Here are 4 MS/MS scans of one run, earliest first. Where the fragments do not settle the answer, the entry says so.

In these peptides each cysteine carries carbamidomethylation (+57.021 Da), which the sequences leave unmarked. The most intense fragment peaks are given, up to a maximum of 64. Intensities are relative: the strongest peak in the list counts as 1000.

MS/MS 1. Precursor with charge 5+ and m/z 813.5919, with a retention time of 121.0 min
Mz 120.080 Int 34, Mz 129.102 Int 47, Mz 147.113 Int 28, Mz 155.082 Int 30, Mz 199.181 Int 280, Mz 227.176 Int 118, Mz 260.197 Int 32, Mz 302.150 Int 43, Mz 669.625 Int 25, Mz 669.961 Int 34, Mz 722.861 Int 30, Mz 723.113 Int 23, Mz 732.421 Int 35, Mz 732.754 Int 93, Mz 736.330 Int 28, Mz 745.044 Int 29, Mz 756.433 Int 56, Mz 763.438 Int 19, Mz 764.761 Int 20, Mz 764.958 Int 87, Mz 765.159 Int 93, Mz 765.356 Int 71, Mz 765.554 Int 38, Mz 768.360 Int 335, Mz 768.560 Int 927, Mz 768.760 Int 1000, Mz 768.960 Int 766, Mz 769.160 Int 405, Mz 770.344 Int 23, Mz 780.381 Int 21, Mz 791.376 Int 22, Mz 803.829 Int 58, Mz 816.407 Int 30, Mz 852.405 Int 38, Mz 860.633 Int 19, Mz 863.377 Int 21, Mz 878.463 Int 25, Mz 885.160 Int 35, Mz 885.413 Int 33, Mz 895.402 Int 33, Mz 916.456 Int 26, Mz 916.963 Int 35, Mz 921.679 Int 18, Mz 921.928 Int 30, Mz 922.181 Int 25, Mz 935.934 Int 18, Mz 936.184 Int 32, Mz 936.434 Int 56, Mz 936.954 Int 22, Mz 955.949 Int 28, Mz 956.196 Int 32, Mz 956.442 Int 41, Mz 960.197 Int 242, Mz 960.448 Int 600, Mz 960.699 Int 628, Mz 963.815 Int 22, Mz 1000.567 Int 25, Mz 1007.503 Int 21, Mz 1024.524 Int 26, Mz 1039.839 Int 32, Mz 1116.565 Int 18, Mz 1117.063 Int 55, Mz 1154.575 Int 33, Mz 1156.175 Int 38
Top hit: IIPGFMCQGGDFTRHN[Deamidated]GTGGKSIYGEKFEDENFILK (confidence 75%); IIPGFMCQ[Deamidated]GGDFTRHNGTGGKSIYGEKFEDENFILK (confidence 10%)
Localization is not certain.
Peak assignments (top candidate):
Mz 120.080 Int 34 "Imm-F", Mz 129.102 Int 47 "y(1)-H2O", Mz 147.113 Int 28 "y(1)", Mz 155.082 Int 30 "none", Mz 199.181 Int 280 "a(2)", Mz 227.176 Int 118 "b(2)", Mz 260.197 Int 32 "y(2)", Mz 302.150 Int 43 "none", Mz 669.625 Int 25 "none", Mz 669.961 Int 34 "none", Mz 722.861 Int 30 "none", Mz 723.113 Int 23 "none", Mz 732.421 Int 35 "none", Mz 732.754 Int 93 "none", Mz 736.330 Int 28 "none", Mz 745.044 Int 29 "none", Mz 756.433 Int 56 "none", Mz 763.438 Int 19 "y(6)", Mz 764.761 Int 20 "none", Mz 764.958 Int 87 "none", Mz 765.159 Int 93 "none", Mz 765.356 Int 71 "none", Mz 765.554 Int 38 "none", Mz 768.360 Int 335 "y(34)⁵⁺", Mz 768.560 Int 927 "y(34)⁵⁺ M+1", Mz 768.760 Int 1000 "y(34)⁵⁺ M+2", Mz 768.960 Int 766 "y(34)⁵⁺ M+3", Mz 769.160 Int 405 "none", Mz 770.344 Int 23 "none", Mz 780.381 Int 21 "none", Mz 791.376 Int 22 "none", Mz 803.829 Int 58 "none", Mz 816.407 Int 30 "y(13)²⁺", Mz 852.405 Int 38 "none", Mz 860.633 Int 19 "none", Mz 863.377 Int 21 "none", Mz 878.463 Int 25 "y(7)", Mz 885.160 Int 35 "none", Mz 885.413 Int 33 "none", Mz 895.402 Int 33 "none", Mz 916.456 Int 26 "y(15)²⁺", Mz 916.963 Int 35 "y(15)²⁺ M+1", Mz 921.679 Int 18 "none", Mz 921.928 Int 30 "none", Mz 922.181 Int 25 "none", Mz 935.934 Int 18 "none", Mz 936.184 Int 32 "none", Mz 936.434 Int 56 "none", Mz 936.954 Int 22 "none", Mz 955.949 Int 28 "none", Mz 956.196 Int 32 "none", Mz 956.442 Int 41 "none", Mz 960.197 Int 242 "none", Mz 960.448 Int 600 "none", Mz 960.699 Int 628 "none", Mz 963.815 Int 22 "none", Mz 1000.567 Int 25 "none", Mz 1007.503 Int 21 "y(8)", Mz 1024.524 Int 26 "none", Mz 1039.839 Int 32 "y(28)³⁺", Mz 1116.565 Int 18 "y(20)²⁺", Mz 1117.063 Int 55 "none", Mz 1154.575 Int 33 "y(9)", Mz 1156.175 Int 38 "none"

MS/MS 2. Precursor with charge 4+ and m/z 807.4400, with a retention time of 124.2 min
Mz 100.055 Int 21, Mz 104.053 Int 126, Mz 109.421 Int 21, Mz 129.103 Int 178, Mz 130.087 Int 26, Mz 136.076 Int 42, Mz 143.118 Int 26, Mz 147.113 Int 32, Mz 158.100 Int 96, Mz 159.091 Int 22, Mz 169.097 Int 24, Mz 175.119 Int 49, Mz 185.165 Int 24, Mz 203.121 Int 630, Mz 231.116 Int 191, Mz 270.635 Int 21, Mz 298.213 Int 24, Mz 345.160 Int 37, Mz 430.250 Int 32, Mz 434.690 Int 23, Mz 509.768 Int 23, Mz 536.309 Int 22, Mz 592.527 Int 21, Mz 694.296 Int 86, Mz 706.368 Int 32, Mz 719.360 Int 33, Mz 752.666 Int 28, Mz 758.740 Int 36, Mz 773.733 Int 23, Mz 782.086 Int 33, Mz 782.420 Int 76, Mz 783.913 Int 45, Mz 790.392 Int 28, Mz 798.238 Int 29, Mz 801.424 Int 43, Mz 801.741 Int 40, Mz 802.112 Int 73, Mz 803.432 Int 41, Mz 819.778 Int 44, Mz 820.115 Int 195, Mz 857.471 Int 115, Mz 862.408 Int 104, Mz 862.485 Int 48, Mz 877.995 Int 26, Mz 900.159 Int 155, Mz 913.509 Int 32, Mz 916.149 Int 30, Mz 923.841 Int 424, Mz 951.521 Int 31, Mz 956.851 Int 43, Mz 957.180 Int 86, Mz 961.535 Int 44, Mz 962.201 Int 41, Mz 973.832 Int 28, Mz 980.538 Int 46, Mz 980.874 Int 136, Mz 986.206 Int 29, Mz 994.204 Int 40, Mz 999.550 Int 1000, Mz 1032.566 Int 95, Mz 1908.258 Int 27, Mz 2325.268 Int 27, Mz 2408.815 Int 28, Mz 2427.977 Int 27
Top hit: MVGGIAQIIAAQEEMLRKERELEEARKK (confidence 90%)
Chemical formula: C137H240N42O43S2
Cleavages seen: 10 of 27
Peak assignments:
Mz 100.055 Int 21 "none", Mz 104.053 Int 126 "Imm-M", Mz 109.421 Int 21 "none", Mz 129.103 Int 178 "y(1)-H2O", Mz 130.087 Int 26 "y(1)-NH3", Mz 136.076 Int 42 "none", Mz 143.118 Int 26 "none", Mz 147.113 Int 32 "y(1)", Mz 158.100 Int 96 "none", Mz 159.091 Int 22 "none", Mz 169.097 Int 24 "none", Mz 175.119 Int 49 "none", Mz 185.165 Int 24 "none", Mz 203.121 Int 630 "a(2)", Mz 231.116 Int 191 "b(2)", Mz 270.635 Int 21 "none", Mz 298.213 Int 24 "internal IIA", Mz 345.160 Int 37 "b(4)", Mz 430.250 Int 32 "none", Mz 434.690 Int 23 "none", Mz 509.768 Int 23 "none", Mz 536.309 Int 22 "none", Mz 592.527 Int 21 "none", Mz 694.296 Int 86 "none", Mz 706.368 Int 32 "none", Mz 719.360 Int 33 "none", Mz 752.666 Int 28 "none", Mz 758.740 Int 36 "none", Mz 773.733 Int 23 "none", Mz 782.086 Int 33 "y(19)³⁺", Mz 782.420 Int 76 "y(19)³⁺ M+1", Mz 783.913 Int 45 "none", Mz 790.392 Int 28 "none", Mz 798.238 Int 29 "none", Mz 801.424 Int 43 "none", Mz 801.741 Int 40 "none", Mz 802.112 Int 73 "none", Mz 803.432 Int 41 "none", Mz 819.778 Int 44 "y(20)³⁺", Mz 820.115 Int 195 "none", Mz 857.471 Int 115 "y(21)³⁺", Mz 862.408 Int 104 "none", Mz 862.485 Int 48 "none", Mz 877.995 Int 26 "none", Mz 900.159 Int 155 "y(22)³⁺", Mz 913.509 Int 32 "none", Mz 916.149 Int 30 "none", Mz 923.841 Int 424 "y(23)³⁺", Mz 951.521 Int 31 "none", Mz 956.851 Int 43 "none", Mz 957.180 Int 86 "none", Mz 961.535 Int 44 "y(24)³⁺", Mz 962.201 Int 41 "none", Mz 973.832 Int 28 "none", Mz 980.538 Int 46 "y(25)³⁺", Mz 980.874 Int 136 "y(25)³⁺ M+1", Mz 986.206 Int 29 "none", Mz 994.204 Int 40 "none", Mz 999.550 Int 1000 "y(26)³⁺", Mz 1032.566 Int 95 "y(27)³⁺", Mz 1908.258 Int 27 "none", Mz 2325.268 Int 27 "none", Mz 2408.815 Int 28 "none", Mz 2427.977 Int 27 "none"

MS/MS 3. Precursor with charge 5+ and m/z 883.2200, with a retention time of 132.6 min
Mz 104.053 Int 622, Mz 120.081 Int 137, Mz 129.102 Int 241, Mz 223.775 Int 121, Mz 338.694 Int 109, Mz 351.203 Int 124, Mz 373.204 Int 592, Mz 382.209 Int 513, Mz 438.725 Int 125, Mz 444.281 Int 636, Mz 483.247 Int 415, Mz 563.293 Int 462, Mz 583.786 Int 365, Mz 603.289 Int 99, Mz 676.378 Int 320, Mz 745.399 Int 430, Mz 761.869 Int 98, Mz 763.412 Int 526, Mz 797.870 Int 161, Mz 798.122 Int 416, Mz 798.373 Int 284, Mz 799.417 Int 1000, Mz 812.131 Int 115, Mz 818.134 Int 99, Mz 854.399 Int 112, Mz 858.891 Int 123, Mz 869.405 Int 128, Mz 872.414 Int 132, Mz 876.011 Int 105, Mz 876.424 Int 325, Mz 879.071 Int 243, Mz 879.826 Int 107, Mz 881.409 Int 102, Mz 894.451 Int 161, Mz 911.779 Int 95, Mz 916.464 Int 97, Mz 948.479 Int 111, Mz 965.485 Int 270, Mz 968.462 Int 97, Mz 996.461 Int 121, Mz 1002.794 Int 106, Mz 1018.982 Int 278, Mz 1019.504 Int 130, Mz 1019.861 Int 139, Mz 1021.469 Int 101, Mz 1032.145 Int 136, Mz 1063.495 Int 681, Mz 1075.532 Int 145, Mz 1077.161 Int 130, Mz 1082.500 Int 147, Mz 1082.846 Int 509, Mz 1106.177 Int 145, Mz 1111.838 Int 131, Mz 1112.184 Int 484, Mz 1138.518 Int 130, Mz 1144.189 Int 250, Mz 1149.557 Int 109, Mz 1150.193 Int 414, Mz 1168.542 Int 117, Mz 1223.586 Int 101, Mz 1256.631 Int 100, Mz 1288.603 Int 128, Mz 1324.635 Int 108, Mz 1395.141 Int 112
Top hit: HSAPGLLSMANSGPSTNGCQFFITCSKCDWLDGKHVVFGK with an M+1 precursor (confidence 80%); HSAPGLLSMANSGPSTN[Deamidated]GCQFFITCSKCDWLDGKHVVFGK (confidence 10%)
A deamidated peptide is hard to tell from a heavier isotope of the unmodified one.
Peak assignments (top candidate):
Mz 104.053 Int 622 "Imm-M", Mz 120.081 Int 137 "Imm-F", Mz 129.102 Int 241 "y(1)-H2O", Mz 223.775 Int 121 "none", Mz 338.694 Int 109 "b(7)²⁺", Mz 351.203 Int 124 "y(3)", Mz 373.204 Int 592 "b(8)-H2O²⁺", Mz 382.209 Int 513 "b(8)²⁺", Mz 438.725 Int 125 "b(9)-H2O²⁺", Mz 444.281 Int 636 "none", Mz 483.247 Int 415 "b(10)²⁺", Mz 563.293 Int 462 "b(6)", Mz 583.786 Int 365 "b(12)²⁺", Mz 603.289 Int 99 "b(13)-H2O²⁺", Mz 676.378 Int 320 "b(7)", Mz 745.399 Int 430 "b(8)-H2O", Mz 761.869 Int 98 "none", Mz 763.412 Int 526 "b(8)", Mz 797.870 Int 161 "none", Mz 798.122 Int 416 "none", Mz 798.373 Int 284 "none", Mz 799.417 Int 1000 "none", Mz 812.131 Int 115 "none", Mz 818.134 Int 99 "none", Mz 854.399 Int 112 "none", Mz 858.891 Int 123 "none", Mz 869.405 Int 128 "none", Mz 872.414 Int 132 "none", Mz 876.011 Int 105 "none", Mz 876.424 Int 325 "none", Mz 879.071 Int 243 "none", Mz 879.826 Int 107 "none", Mz 881.409 Int 102 "none", Mz 894.451 Int 161 "b(9)", Mz 911.779 Int 95 "none", Mz 916.464 Int 97 "none", Mz 948.479 Int 111 "none", Mz 965.485 Int 270 "b(10)", Mz 968.462 Int 97 "y(16)²⁺", Mz 996.461 Int 121 "none", Mz 1002.794 Int 106 "none", Mz 1018.982 Int 278 "y(17)²⁺", Mz 1019.504 Int 130 "none", Mz 1019.861 Int 139 "none", Mz 1021.469 Int 101 "none", Mz 1032.145 Int 136 "none", Mz 1063.495 Int 681 "y(27)³⁺", Mz 1075.532 Int 145 "y(18)²⁺", Mz 1077.161 Int 130 "none", Mz 1082.500 Int 147 "y(28)³⁺", Mz 1082.846 Int 509 "none", Mz 1106.177 Int 145 "none", Mz 1111.838 Int 131 "none", Mz 1112.184 Int 484 "none", Mz 1138.518 Int 130 "none", Mz 1144.189 Int 250 "none", Mz 1149.557 Int 109 "none", Mz 1150.193 Int 414 "none", Mz 1168.542 Int 117 "none", Mz 1223.586 Int 101 "b(13)", Mz 1256.631 Int 100 "none", Mz 1288.603 Int 128 "none", Mz 1324.635 Int 108 "none", Mz 1395.141 Int 112 "y(23)²⁺"

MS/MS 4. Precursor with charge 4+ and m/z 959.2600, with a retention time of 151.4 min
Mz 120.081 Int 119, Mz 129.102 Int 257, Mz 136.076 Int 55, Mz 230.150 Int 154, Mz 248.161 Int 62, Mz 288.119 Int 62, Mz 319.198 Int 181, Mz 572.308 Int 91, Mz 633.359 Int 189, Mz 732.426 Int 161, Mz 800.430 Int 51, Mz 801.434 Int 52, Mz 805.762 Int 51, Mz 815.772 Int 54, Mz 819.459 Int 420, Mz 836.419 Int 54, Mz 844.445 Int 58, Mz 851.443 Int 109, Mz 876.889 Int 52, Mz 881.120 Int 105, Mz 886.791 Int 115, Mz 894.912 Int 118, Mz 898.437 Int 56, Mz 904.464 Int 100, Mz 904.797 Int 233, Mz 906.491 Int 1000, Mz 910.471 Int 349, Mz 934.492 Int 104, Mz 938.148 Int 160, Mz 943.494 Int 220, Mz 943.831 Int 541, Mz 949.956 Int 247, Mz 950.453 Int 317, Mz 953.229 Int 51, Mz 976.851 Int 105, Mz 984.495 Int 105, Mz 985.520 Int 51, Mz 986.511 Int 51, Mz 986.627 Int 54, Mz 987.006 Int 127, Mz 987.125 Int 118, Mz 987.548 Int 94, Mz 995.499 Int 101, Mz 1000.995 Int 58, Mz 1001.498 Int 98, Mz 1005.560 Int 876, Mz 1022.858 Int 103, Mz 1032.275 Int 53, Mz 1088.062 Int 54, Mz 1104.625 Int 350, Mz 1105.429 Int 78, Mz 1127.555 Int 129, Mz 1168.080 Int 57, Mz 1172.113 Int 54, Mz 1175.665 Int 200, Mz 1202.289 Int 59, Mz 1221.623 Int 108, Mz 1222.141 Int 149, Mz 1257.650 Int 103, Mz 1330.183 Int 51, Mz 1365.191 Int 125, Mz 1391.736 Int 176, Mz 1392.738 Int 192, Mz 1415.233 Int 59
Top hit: TKENVVQSVTSVAEKTKEQANAVSEAVVSSVNTVATK with an M+1 precursor (confidence 50%); TKENVVQ[Deamidated]SVTSVAEKTKEQANAVSEAVVSSVNTVATK (confidence 30%)
A deamidated peptide is hard to tell from a heavier isotope of the unmodified one.
Peak assignments (top candidate):
Mz 120.081 Int 119 "none", Mz 129.102 Int 257 "y(1)-H2O", Mz 136.076 Int 55 "none", Mz 230.150 Int 154 "b(2)", Mz 248.161 Int 62 "y(2)", Mz 288.119 Int 62 "internal SEA", Mz 319.198 Int 181 "y(3)", Mz 572.308 Int 91 "b(5)", Mz 633.359 Int 189 "y(6)", Mz 732.426 Int 161 "y(7)", Mz 800.430 Int 51 "none", Mz 801.434 Int 52 "none", Mz 805.762 Int 51 "none", Mz 815.772 Int 54 "none", Mz 819.459 Int 420 "y(8)", Mz 836.419 Int 54 "none", Mz 844.445 Int 58 "none", Mz 851.443 Int 109 "none", Mz 876.889 Int 52 "none", Mz 881.120 Int 105 "none", Mz 886.791 Int 115 "b(25)³⁺", Mz 894.912 Int 118 "none", Mz 898.437 Int 56 "none", Mz 904.464 Int 100 "none", Mz 904.797 Int 233 "none", Mz 906.491 Int 1000 "y(9)", Mz 910.471 Int 349 "b(26)³⁺", Mz 934.492 Int 104 "none", Mz 938.148 Int 160 "none", Mz 943.494 Int 220 "b(27)³⁺", Mz 943.831 Int 541 "b(27)³⁺ M+1", Mz 949.956 Int 247 "none", Mz 950.453 Int 317 "none", Mz 953.229 Int 51 "none", Mz 976.851 Int 105 "none", Mz 984.495 Int 105 "none", Mz 985.520 Int 51 "none", Mz 986.511 Int 51 "none", Mz 986.627 Int 54 "none", Mz 987.006 Int 127 "none", Mz 987.125 Int 118 "none", Mz 987.548 Int 94 "y(10)-H2O", Mz 995.499 Int 101 "none", Mz 1000.995 Int 58 "none", Mz 1001.498 Int 98 "none", Mz 1005.560 Int 876 "y(10)", Mz 1022.858 Int 103 "none", Mz 1032.275 Int 53 "none", Mz 1088.062 Int 54 "none", Mz 1104.625 Int 350 "y(11)", Mz 1105.429 Int 78 "none", Mz 1127.555 Int 129 "none", Mz 1168.080 Int 57 "none", Mz 1172.113 Int 54 "b(22)²⁺", Mz 1175.665 Int 200 "y(12)", Mz 1202.289 Int 59 "none", Mz 1221.623 Int 108 "none", Mz 1222.141 Int 149 "none", Mz 1257.650 Int 103 "none", Mz 1330.183 Int 51 "none", Mz 1365.191 Int 125 "b(26)²⁺", Mz 1391.736 Int 176 "y(14)", Mz 1392.738 Int 192 "y(14) M+1", Mz 1415.233 Int 59 "none"

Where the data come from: Organism: Homo sapiens. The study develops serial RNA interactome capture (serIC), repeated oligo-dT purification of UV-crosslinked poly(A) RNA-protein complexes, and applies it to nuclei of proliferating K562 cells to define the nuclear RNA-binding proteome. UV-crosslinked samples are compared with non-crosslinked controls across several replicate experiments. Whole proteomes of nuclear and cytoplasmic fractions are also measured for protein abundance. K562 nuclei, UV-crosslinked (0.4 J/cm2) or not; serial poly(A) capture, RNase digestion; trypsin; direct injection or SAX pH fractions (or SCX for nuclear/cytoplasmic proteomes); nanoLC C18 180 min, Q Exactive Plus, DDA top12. Sample details: strain: K562; material: cytoplasmic fraction; extract: total protein; method: nanoLC-MS/MS Q Exactive Plus, data-dependent; fraction: unfractionated. Digestion enzyme: trypsin. Fragmentation technique: HCD.